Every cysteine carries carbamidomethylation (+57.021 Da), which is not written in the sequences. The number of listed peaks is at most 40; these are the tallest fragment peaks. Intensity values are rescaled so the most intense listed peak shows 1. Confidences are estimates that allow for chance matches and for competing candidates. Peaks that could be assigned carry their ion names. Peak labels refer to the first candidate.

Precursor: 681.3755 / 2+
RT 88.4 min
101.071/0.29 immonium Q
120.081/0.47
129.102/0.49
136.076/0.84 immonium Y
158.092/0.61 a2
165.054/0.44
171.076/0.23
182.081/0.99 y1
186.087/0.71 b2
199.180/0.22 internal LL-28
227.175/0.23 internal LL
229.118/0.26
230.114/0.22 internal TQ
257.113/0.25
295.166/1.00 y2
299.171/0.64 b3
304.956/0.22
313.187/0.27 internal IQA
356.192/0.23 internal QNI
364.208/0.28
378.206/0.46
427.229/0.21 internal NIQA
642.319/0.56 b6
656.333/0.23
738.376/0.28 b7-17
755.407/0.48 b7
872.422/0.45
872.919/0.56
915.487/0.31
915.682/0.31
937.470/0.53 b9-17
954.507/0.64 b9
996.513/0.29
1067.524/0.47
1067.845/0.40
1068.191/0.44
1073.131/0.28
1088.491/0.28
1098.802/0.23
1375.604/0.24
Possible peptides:
#1 NALTQNIQALLY (0.99)
Modified residues: none; Molecular formula: C61H100N16O19; Calculated monoisotopic mass: 1360.7351 Da; Precursor mass error: +1.0 ppm; From protein: VWFD domain-containing protein (DPMN_105036, A0A9D4H8U5); Protein positions: 1899-1910; Protein's organism: Dreissena polymorpha; Precursor neutral mass: 1360.736 Da

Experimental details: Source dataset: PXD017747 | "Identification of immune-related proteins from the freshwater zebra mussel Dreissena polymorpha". Biological source: Dreissena polymorpha. Proteins were digested with trypsin. MS instrument: Q Exactive HF.